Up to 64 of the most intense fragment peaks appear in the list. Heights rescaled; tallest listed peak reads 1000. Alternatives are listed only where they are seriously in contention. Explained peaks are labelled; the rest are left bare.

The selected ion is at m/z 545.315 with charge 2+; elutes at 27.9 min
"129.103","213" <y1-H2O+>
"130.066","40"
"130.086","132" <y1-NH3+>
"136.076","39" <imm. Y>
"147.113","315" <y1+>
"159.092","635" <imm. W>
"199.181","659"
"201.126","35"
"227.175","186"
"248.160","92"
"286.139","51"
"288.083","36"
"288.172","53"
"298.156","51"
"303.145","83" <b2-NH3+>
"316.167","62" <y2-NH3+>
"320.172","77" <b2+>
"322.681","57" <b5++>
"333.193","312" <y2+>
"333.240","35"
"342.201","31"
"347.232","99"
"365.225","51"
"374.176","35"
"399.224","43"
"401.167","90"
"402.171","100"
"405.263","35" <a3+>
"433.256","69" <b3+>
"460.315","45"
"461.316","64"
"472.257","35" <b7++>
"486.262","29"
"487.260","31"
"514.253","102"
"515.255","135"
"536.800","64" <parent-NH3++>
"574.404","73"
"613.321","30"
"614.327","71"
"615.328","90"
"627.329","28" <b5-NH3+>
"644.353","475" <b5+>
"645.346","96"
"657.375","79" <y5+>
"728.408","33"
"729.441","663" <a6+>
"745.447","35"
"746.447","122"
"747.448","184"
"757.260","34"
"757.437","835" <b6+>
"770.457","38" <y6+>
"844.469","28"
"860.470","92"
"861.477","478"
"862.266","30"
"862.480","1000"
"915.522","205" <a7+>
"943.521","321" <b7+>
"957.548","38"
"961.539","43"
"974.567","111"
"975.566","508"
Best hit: YRIPNIWK
Assignment confidence: 99%
Cleavages seen: 5 of 7 | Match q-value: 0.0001 | Species: Methanococcus maripaludis | Neutral mass: 1088.615 Da | Order not fixed by the main ion series: Y1-R2, P4-N5
Likely co-fragmented peptide: ILDGDILVTK (2+), giving b2+ 227.175, y2+ 248.160, b3+ 342.201, y3+ 347.232, b4+ 399.224, y4+ 460.315, b5+ 514.253, y7+ 745.447, y8+ 860.470

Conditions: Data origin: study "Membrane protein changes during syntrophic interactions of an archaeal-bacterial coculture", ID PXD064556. The study covers Nitratidesulfovibrio vulgaris str. Hildenborough and Methanococcus maripaludis S2. The sample: treatment: monoculture; material: whole cells; medium: CCMA medium, anaerobic, 37 °C; time: stationary phase. Proteolytic enzyme: trypsin. Spectra were recorded on Orbitrap Exploris 480 using HCD fragmentation.